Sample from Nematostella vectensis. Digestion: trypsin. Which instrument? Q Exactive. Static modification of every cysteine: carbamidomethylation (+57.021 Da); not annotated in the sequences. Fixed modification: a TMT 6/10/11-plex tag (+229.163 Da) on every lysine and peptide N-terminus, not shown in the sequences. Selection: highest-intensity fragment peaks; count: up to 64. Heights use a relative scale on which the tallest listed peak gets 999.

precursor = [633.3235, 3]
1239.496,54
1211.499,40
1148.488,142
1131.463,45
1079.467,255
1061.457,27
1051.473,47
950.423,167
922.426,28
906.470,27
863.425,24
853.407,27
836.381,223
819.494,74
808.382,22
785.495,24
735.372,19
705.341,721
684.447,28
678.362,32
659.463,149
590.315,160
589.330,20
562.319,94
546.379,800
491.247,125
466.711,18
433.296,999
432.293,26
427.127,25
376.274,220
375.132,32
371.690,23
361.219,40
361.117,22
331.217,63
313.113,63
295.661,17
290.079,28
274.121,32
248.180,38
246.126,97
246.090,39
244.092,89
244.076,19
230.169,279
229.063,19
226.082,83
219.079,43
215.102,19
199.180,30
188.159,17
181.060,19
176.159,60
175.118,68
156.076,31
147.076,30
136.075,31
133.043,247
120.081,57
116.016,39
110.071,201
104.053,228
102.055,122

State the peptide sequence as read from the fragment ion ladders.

Precursor record: m/z 633.3235 | charge 3+ | neutral mass 1896.949 Da.

From a start of water plus a proton (19.018), the y ions read from the C-terminal end:
y1 376.274: +357.256 = K(+229.16)
y2 433.296: +57.022 = G
y3 546.379: +113.083 = L/I
y4 659.463: +113.084 = L/I
y5 819.494: +160.031 = C(+57.02)
Going from the last y ion to the whole peptide (MH+): 1078.46 = a stretch that the mass alone does not identify

For the b series, read from the N-terminus and start from a proton (1.007):
b1 331.217: +330.210 = T with the terminal +229.16
b2 491.247: +160.030 = C(+57.02)
b3 590.315: +99.068 = V
b4 705.341: +115.026 = D
b5 836.381: +131.040 = M
b6 950.423: +114.042 = N
b7 1079.467: +129.044 = E
b8 1239.496: +160.029 = C(+57.02)

The peptide TCVDMNECILGK is the match, with a theoretical mass of 1896.951 Da. Telling L from I takes more than these masses.

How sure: 0.99
Peak assignments: y1 = 376.274, y2 = 433.296, y3 = 546.379, y4 = 659.463, y5 = 819.494, b1 = 331.217, b2 = 491.247, b3 = 590.315, b4 = 705.341, b5 = 836.381, b6 = 950.423, b7 = 1079.467, b8 = 1239.496, b7-H2O = 1061.457, a3 = 562.319, a5 = 808.382, a6 = 922.426, a7 = 1051.473, a8 = 1211.499, internal VD = 215.102, internal NE-H2O = 226.082, internal NE = 244.092, internal MN = 246.090, internal CI-CO = 246.126, internal CI = 274.121, internal EC = 290.079, internal DMN = 361.117, internal CVD = 375.132, imm. E = 102.055, imm. M = 104.053, imm. C(cam) = 133.043, cleaved tag = 230.169